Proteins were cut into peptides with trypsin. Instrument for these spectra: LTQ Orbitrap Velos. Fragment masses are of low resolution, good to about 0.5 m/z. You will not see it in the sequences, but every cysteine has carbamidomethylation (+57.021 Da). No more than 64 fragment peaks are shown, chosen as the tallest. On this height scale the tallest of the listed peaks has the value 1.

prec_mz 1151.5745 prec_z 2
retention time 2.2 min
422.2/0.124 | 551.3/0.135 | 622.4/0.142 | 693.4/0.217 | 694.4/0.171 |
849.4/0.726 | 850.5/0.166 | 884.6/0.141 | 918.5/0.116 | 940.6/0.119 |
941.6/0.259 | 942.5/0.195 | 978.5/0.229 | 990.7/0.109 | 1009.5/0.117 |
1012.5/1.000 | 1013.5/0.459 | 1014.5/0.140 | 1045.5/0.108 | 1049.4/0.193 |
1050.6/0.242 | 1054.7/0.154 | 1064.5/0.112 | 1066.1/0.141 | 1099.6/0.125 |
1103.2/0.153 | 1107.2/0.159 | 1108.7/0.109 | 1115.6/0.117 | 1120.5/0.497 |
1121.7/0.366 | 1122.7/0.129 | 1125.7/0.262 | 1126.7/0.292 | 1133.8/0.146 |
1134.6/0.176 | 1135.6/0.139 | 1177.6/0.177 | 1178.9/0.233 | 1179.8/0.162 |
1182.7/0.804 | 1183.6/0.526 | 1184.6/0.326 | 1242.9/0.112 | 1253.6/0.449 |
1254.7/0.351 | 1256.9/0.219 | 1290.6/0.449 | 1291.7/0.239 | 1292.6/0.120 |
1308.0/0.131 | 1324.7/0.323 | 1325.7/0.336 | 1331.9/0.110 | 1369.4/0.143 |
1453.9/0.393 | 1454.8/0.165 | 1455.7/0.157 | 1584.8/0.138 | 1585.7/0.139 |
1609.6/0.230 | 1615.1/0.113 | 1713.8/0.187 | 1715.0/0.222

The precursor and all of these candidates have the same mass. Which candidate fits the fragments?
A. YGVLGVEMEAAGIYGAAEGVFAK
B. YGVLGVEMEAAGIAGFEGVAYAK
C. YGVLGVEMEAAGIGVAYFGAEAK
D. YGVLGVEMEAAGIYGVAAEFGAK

Result: D, YGVLGVEMEAAGIYGVAAEFGAK.

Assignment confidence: 0.99
Explained peaks: [(422.2, "y(4)"), (551.3, "y(5)"), (622.4, "y(6)"), (693.4, "y(7)"), (1012.5, "y(10)"), (1125.7, "y(11)"), (1182.7, "y(12)"), (1253.6, "y(13)"), (1324.7, "y(14)"), (1453.9, "y(15)"), (1584.8, "y(16)"), (1713.8, "y(17)"), (978.5, "b(9)"), (1049.4, "b(10)"), (1120.5, "b(11)"), (1177.6, "b(12)"), (1290.6, "b(13)"), (1609.6, "b(16)"), (849.4, "y(9) or b(8)"), (1013.5, "y(10) M+1"), (1121.7, "b(11) M+1"), (1183.6, "y(12) M+1"), (1254.7, "y(13) M+1"), (1291.7, "b(13) M+1"), (1325.7, "y(14) M+1"), (1454.8, "y(15) M+1"), (1585.7, "y(16) M+1"), (1715.0, "y(17) M+1")]